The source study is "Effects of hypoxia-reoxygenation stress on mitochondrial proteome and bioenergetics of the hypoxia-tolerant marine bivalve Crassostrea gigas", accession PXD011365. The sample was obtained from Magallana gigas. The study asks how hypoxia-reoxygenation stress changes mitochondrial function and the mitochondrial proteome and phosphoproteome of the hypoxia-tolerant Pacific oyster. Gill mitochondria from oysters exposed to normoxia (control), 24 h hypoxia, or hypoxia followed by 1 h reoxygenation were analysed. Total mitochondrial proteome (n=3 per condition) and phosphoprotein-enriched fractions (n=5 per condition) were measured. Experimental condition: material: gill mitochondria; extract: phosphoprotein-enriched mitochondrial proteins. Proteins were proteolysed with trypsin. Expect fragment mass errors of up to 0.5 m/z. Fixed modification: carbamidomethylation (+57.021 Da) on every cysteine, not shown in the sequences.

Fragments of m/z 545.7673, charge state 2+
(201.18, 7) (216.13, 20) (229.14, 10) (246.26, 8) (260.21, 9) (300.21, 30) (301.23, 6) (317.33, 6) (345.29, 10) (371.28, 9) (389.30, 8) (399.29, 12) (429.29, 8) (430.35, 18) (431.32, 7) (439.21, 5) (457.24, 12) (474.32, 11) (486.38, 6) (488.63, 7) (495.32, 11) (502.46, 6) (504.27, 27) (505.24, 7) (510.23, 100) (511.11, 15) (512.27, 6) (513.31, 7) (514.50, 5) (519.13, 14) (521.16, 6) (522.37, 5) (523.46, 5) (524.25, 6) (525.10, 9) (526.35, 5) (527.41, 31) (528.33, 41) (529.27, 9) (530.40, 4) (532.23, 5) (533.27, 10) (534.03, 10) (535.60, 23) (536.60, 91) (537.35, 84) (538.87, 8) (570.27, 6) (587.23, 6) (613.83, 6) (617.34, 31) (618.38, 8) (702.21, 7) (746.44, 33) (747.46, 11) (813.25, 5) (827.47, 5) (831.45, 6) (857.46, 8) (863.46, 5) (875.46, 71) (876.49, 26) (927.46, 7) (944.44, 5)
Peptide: TNEELDEIK
Est. probability: 99%
Formula: C45H75N11O20 | Matched intensity: 47% | Bonds covered: 8 of 8 | Neutral mass: 1089.520 Da | Order taken from the database: none
Peak assignments: 216.13 = b(2), 260.21 = y(2), 300.21 = y(5)-18^2, 345.29 = b(3), 371.28 = y(3)-18, 389.30 = y(3), 457.24 = b(4)-17, 474.32 = b(4), 495.32 = y(8)^2, 504.27 = y(4), 505.24 = y(4) 13C, 536.60 = prec-18^2, 570.27 = b(5)-17, 587.23 = b(5), 617.34 = y(5), 618.38 = y(5) 13C, 702.21 = b(6), 746.44 = y(6), 747.46 = y(6) 13C, 813.25 = b(7)-18, 831.45 = b(7), 857.46 = y(7)-18, 875.46 = y(7), 876.49 = y(7) 13C, 927.46 = b(8)-17, 944.44 = b(8)